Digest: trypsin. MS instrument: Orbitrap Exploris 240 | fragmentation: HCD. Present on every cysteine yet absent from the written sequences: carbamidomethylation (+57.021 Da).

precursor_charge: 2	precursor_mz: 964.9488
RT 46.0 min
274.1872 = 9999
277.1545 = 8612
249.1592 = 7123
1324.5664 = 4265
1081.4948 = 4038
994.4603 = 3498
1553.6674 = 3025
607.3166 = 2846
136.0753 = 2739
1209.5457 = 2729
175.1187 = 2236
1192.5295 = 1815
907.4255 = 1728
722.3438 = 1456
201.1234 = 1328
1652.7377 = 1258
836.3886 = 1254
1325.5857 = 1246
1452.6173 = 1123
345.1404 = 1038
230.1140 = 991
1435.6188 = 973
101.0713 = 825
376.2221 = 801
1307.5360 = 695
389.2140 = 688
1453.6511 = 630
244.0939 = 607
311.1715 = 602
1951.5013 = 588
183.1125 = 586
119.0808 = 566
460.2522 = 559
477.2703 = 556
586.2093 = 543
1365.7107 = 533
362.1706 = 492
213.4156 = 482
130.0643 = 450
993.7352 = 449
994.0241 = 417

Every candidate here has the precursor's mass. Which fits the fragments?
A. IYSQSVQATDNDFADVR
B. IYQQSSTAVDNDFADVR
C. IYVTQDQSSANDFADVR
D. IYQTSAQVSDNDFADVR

Option C, IYVTQDQSSANDFADVR. Matched b and y ion counts: 9 for A, 9 for B, 18 for C and 9 for D.

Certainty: 99%
Matched peaks: 274.1872 is y2, 277.1545 is b2, 249.1592 is a2, 1324.5664 is y12, 1081.4948 is y10, 994.4603 is y9, 1553.6674 is y14, 607.3166 is y5, 136.0753 is imm Y, 1209.5457 is y11, 175.1187 is y1, 1192.5295 is y11-NH3, 907.4255 is y8, 722.3438 is y6, 201.1234 is VT internal, 1652.7377 is y15, 836.3886 is y7, 1452.6173 is y13, 345.1404 is TQD internal, 230.1140 is TQ internal, 1435.6188 is y13-NH3, 101.0713 is imm Q, 376.2221 is b3, 1307.5360 is y12-NH3, 389.2140 is y3, 244.0939 is QD internal, 183.1125 is VT-H2O internal, 460.2522 is y4, 477.2703 is b4